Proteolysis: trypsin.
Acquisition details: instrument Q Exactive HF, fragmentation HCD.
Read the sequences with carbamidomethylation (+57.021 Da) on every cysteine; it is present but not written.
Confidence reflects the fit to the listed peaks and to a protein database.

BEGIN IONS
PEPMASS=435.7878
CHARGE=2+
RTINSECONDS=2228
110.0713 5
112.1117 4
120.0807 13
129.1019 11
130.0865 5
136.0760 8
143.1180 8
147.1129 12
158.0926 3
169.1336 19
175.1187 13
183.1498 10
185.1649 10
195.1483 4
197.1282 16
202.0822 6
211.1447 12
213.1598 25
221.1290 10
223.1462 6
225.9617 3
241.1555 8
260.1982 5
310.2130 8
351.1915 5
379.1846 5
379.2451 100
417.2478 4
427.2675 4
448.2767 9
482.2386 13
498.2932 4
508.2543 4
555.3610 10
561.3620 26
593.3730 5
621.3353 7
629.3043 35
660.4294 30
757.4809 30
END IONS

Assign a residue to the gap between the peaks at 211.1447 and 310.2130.
A gap of 99.0683 fits valine (V), residue mass 99.0684.

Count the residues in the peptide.
8 residues.

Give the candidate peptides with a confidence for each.
LPVLSTIK
Chance of being right: 99%

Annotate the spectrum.
129.1019 → y1-H2O
130.0865 → y1-NH3
147.1129 → y1
169.1336 → int(PV-CO)
183.1498 → a2
185.1649 → int(VL-CO)
197.1282 → int(PV)
211.1447 → b2
213.1598 → int(VL)
260.1982 → y2
310.2130 → b3
379.2451 → y7++
448.2767 → y4
498.2932 → int(PVLST)
561.3620 → y5
660.4294 → y6
757.4809 → y7

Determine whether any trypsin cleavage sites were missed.
No missed cleavages.

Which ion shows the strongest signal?
The peak at m/z 379.2451 is assigned to y7++, which represents the last 7 residues (PVLSTIK), charge 2+.

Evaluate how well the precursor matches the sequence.
The mass error is +2.8 ppm, as the calculated m/z is 435.7866.

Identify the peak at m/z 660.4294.
At m/z 660.4294 the ion is y6, which denotes the last 6 residues (VLSTIK), charge 1+.